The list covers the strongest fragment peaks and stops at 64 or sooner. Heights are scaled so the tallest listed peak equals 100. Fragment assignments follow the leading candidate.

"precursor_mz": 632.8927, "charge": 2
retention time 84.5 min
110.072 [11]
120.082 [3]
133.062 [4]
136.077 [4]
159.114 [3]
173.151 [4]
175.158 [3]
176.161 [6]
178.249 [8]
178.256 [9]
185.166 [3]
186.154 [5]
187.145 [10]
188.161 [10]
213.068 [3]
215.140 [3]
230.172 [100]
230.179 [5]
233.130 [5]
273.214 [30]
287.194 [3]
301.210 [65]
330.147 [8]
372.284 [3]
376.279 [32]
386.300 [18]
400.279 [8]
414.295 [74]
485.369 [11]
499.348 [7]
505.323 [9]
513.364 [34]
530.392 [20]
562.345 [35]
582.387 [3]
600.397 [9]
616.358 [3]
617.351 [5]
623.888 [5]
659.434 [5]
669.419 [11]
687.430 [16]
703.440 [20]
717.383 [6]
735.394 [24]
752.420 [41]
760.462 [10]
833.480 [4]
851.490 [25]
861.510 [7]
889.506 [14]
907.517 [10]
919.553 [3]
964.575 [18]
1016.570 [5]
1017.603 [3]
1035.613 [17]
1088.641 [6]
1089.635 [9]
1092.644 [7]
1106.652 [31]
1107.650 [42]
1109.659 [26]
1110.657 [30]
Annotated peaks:
y1: 376.279
y2: 505.323
y3: 562.345
y4: 752.420
y5: 851.490
y6: 964.575
b1: 301.210
b2: 414.295
b3: 513.364
b4: 703.440
b5: 760.462
b6: 889.506
y4-NH3: 735.394
y5-H2O: 833.480
a1: 273.214
a2: 386.300
a3: 485.369
a6: 861.510
prec-H2O++: 623.888
whole tag: 230.172
Shortlist:
* [TMT6plex]-ALVW[Trp->Kynurenin]GEK[TMT6plex]: strong
Modifications: a TMT 6/10/11-plex tag on the N-terminus, oxidation to kynurenine on W4 and a TMT 6/10/11-plex tag on K7
Precursor mass error: +9.1 ppm
Matched intensity: 59%
Bonds covered: 6 of 6
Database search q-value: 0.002
Protein match: Rubredoxin-type Fe(Cys)4 protein (Dhaf_2234, B8FSQ6)
Stretches of unproven order: none

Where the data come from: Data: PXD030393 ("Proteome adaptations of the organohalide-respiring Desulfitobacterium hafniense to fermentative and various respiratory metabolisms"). The sample was taken from Desulfitobacterium hafniense DCB-2. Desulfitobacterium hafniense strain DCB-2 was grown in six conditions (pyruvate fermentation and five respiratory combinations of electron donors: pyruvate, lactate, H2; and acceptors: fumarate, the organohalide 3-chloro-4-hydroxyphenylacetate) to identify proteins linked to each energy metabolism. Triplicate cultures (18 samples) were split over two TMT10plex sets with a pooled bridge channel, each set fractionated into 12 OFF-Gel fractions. Conditions of this sample: strain: DCB-2; material: cells; extract: OFF-Gel peptide fraction; fraction: 05. Protease for the digest: trypsin. The peptide ions were fragmented by HCD; the mass spectrometer was Orbitrap Fusion Lumos.